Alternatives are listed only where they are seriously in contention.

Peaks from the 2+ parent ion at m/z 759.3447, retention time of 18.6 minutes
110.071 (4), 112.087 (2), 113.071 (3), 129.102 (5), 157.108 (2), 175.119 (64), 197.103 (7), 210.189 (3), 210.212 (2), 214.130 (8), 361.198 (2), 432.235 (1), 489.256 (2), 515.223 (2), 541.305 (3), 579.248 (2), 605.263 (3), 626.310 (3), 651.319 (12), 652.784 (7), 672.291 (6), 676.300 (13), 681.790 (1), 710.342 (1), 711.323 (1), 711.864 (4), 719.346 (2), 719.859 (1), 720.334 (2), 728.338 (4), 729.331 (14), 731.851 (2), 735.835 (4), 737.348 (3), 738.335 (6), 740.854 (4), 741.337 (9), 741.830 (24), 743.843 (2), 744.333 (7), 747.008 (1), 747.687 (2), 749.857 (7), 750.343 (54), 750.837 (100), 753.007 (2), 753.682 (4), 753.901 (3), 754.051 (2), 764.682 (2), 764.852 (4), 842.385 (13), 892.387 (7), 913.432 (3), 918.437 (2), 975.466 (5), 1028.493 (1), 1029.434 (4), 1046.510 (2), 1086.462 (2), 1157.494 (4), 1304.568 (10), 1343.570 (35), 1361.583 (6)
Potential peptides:
- GRFAGHSEAGGGSGDR	high
Mods: none
Calculated monoisotopic mass: 1516.6767 Da
Precursor error: -1.2 ppm
Intensity explained: 67%
Bond coverage: 8 of 15
From protein: Serine/threonine-protein kinase PAK 4 (PAK4, O96013)
Organism: Homo sapiens
Annotation: 175.119 = y1, 605.263 = y7, 676.300 = y8, 1029.434 = y11, 515.223 = y11^2+, 1086.462 = y12, 1157.494 = y13, 579.248 = y13^2+, 1304.568 = y14, 652.784 = y14^2+, 214.130 = b2, 361.198 = b3, 432.235 = b4, 489.256 = b5, 626.310 = b6, 842.385 = b8, 913.432 = b9, 1343.570 = b15, 672.291 = b15^2+, 157.108 = y1-H2O, 197.103 = b2-NH3, 750.343 = prec-H2O^2+, 750.837 = prec-NH3^2+, 110.071 = immonium H, 112.087 = immonium R-NH3

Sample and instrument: Sample source (organism): Homo sapiens. The digestion used trypsin. Spectra were acquired by HCD fragmentation.